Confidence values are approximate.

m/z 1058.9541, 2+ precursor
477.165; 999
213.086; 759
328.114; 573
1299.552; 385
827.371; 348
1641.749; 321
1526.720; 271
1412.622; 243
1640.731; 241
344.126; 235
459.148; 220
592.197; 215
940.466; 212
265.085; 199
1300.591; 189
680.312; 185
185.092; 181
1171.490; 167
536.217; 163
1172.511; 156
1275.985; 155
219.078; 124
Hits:
* VGHMSSVELDDELLDPDMD - 0.90
Modifications: none
Theoretical neutral mass: 2115.8977 Da
Error: -1.9 ppm
Matched intensity: 78%
Bonds covered: 7 of 18
Protein: H(+)/Cl(-) exchange transporter 7 (CLCN7, P51798)
Position in protein: 56-74
Neutral mass: 2115.894 Da
Residues whose order the peaks leave open: V1-E8, D10-E12, P16-D17, M18-D19
Peak assignments:
mz,ion
265.09,y2
477.17,y4
592.20,y5
827.37,b8
940.47,b9
1299.55,b12
1412.62,b13
1640.73,b15
459.15,y4-H2O
680.31,b7-H2O
185.09,internal DP-CO
213.09,internal DP
219.08,internal MS
328.11,internal DPD
344.13,internal PDM

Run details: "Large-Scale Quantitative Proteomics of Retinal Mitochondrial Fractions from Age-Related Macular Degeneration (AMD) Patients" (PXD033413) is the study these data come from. Sample: Homo sapiens. Sample details: material: retinal pigment epithelium, organelle-enriched fraction; clinical group: no AMD (Minnesota Grading System stage 1). Protease used: trypsin. The measurements were made on Orbitrap Fusion Lumos.